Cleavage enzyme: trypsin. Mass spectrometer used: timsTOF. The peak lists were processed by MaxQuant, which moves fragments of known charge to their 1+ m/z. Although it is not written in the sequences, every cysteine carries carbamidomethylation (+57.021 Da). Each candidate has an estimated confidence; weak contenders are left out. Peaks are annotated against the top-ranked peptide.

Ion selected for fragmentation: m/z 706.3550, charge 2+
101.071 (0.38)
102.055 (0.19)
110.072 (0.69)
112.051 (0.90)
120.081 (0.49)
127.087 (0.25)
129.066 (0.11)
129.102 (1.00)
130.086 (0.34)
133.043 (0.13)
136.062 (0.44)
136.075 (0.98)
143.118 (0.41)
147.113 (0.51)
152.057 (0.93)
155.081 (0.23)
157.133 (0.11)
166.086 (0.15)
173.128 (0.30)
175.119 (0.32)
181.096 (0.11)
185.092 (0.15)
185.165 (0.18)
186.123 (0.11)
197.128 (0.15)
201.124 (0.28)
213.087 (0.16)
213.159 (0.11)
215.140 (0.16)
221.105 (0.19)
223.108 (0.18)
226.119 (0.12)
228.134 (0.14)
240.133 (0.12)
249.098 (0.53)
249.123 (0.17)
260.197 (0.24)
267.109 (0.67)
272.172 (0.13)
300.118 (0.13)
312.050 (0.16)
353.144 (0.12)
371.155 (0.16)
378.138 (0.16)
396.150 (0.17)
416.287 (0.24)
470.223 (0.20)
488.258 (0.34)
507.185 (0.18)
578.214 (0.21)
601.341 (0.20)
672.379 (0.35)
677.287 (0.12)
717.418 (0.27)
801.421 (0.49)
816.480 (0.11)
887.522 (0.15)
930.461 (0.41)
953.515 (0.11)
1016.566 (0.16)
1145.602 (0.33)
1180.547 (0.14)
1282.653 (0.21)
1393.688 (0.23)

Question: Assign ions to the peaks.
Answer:
  147.113 y(1)+ +K
  260.197 y(2)+ +L
  416.287 y(4)+ +GV
  717.418 y(7)+ +SVD
  816.480 y(8)+ +V
  887.522 y(9)+ +A
  1016.566 y(10)+ +E
  1145.602 y(11)+ +E
  1282.653 y(12)+ +H
  267.109 b(2)+ +EH
  396.150 b(3)+ +E
  129.102 y(1)-H2O+
  130.086 y(1)-NH3+
  249.098 b(2)-H2O+
  378.138 b(3)-H2O+
  507.185 b(4)-H2O+
  578.214 b(5)-H2O+
  677.287 b(6)-H2O+
  102.055 a(1)+
  110.072 H immonium

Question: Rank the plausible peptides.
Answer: EHEEAVSVDGVLK (prob. 0.99)

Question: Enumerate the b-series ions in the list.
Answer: b2 and b3.

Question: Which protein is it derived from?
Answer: S-methyl-5'-thioadenosine phosphorylase (Mtap, Q9CQ65), residues 226 to 238.

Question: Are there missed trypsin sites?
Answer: None present.